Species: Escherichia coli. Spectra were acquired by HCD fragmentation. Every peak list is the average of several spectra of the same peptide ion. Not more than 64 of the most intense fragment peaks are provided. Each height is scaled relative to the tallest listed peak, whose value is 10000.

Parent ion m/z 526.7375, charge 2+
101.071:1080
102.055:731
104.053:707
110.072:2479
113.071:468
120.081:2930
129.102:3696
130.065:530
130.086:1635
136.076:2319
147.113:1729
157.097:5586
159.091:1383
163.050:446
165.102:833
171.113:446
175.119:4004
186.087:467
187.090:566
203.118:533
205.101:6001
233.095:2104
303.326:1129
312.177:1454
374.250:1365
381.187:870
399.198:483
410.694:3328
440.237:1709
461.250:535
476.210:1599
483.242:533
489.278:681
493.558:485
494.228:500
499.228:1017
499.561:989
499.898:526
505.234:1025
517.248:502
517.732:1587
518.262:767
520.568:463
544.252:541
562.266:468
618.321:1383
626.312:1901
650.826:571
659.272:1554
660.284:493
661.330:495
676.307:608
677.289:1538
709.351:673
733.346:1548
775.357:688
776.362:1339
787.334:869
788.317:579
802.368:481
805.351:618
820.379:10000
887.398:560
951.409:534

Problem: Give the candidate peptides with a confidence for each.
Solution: TMSDEDKAR
Chance of being right: 99%

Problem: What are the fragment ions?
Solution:
- imm(E), 102.055
- imm(M), 104.053
- y1, 175.119
- a2, 205.101
- b2, 233.095
- y3, 374.250
- y7²⁺, 410.694
- y8²⁺, 476.210
- y4, 489.278
- prec-H2O²⁺, 517.732
- y5, 618.321
- y6, 733.346
- y7-H2O, 802.368
- y7, 820.379

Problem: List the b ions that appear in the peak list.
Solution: b2.

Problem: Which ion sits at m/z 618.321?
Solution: The ion y5 gives the peak at m/z 618.321; it corresponds to the last 5 residues (EDKAR), charge 1+.